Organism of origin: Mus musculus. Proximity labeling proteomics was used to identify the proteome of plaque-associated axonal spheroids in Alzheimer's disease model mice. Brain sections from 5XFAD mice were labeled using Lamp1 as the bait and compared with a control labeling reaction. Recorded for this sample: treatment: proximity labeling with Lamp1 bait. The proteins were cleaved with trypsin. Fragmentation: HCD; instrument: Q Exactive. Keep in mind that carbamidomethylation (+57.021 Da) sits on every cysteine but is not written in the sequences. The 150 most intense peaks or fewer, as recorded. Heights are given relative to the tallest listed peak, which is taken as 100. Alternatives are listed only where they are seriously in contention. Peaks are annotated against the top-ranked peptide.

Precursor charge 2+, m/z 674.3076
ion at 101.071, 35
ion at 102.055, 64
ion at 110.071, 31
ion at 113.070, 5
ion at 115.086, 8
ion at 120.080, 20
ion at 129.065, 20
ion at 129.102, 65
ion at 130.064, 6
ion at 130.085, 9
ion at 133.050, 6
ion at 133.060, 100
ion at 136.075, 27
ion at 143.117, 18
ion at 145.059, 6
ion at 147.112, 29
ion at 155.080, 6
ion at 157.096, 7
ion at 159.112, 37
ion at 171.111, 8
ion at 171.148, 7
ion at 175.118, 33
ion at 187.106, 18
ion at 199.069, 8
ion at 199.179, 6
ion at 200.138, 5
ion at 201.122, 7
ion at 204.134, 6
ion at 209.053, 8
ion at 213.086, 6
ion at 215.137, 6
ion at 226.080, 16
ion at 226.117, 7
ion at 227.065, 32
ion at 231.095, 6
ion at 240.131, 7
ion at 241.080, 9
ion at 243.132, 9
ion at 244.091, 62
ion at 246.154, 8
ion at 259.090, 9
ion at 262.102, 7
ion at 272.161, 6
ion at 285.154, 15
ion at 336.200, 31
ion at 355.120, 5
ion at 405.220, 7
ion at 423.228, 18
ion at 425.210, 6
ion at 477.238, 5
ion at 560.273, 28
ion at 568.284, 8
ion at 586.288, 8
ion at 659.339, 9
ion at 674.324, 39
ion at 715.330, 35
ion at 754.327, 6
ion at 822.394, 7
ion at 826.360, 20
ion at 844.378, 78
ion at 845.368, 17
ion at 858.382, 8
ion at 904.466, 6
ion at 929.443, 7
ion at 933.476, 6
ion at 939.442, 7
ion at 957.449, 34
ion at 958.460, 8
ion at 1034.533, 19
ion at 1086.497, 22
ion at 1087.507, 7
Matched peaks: 102.055 (imm(E)), 110.071 (imm(H)), 133.060 (y1), 136.075 (imm(Y)), 171.148 (a2), 215.137 (EL-CO internal), 231.095 (EE-CO internal), 241.080 (EE-H2O internal), 243.132 (EL internal), 244.091 (y2-H2O), 259.090 (EE internal), 262.102 (y2), 336.200 (b3), 405.220 (b4-H2O), 423.228 (b4), 568.284 (b5-H2O), 586.288 (b5), 715.330 (b6), 826.360 (b7-H2O), 844.378 (b7), 939.442 (b8-H2O), 957.449 (b8), 958.460 (b8+i), 1086.497 (b9), 1087.507 (b9+i)
Peptide matches:
1. VVHSYEELEEN [0.99]
Modified residues: none | Chemical formula: C58H86N14O23 | Calculated monoisotopic mass: 1346.5990 Da | Mass error: +1.2 ppm | Bond coverage: 8 of 10 | Peptide ends: one end was not made by the enzyme | Order not fixed by the main ion series: V1-H3